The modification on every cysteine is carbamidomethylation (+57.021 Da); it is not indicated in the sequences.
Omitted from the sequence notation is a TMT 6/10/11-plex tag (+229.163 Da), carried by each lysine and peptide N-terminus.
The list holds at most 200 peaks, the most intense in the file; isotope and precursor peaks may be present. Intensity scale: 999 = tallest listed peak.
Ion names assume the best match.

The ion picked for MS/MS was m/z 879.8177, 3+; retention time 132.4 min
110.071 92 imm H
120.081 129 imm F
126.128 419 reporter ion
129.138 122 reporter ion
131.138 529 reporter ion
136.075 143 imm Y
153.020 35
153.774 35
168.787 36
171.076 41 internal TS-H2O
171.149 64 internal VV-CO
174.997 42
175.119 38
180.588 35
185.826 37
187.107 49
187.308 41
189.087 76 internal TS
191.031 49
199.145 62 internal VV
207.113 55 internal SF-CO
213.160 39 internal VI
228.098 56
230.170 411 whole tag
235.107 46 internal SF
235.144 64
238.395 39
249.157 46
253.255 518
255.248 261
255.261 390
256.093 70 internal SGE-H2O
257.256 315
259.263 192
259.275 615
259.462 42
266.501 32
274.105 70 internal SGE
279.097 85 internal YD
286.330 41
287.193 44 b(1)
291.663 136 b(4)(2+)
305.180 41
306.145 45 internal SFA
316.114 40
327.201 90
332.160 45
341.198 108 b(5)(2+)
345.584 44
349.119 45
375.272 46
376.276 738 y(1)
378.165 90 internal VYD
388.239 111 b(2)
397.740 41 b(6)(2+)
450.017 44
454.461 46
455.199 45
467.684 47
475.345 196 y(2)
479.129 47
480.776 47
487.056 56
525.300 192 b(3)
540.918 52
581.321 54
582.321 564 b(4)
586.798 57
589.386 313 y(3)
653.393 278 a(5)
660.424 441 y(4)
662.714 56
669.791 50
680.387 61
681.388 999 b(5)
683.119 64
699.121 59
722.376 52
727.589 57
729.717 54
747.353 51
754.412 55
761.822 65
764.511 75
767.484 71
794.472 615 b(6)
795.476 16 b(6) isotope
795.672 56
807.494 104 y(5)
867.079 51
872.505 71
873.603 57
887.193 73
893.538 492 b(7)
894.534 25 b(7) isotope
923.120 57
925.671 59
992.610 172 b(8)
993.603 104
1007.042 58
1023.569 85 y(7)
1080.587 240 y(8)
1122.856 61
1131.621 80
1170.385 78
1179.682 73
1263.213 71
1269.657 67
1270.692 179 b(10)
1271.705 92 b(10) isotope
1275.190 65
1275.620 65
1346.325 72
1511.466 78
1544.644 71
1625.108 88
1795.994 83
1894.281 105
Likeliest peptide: GTHGVIVVYDVTSGESFANVK
Match probability: 0.99
Runners-up: none
Calculated mass: 2636.4216 Da
Share of listed intensity explained: 58%
Taxon: Mytilus galloprovincialis
Stretches of unproven order: Y9-D10, V11-S13, E15-S16

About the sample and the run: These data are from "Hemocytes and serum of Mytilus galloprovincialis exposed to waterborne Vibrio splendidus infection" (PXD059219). Sample organism: Mytilus galloprovincialis. Hemolymph pools centrifuged into hemocytes and serum; urea/thiourea/CHAPS lysis, acetone precipitation, TCEP/IAA, trypsin digestion; TMT-10plex labelling (5 control, 5 infected), high-pH reversed-phase fractionation into 8 fractions; nanoLC-MS/MS on LTQ-Orbitrap Elite. Sample details: run type: fraction series; material: hemocytes; tmt mix: 5 control and 5 Vibrio splendidus infected pools; fraction: high pH fraction 6. The protein sample was treated with trypsin for digestion. Mass spectrometer: LTQ Orbitrap Elite.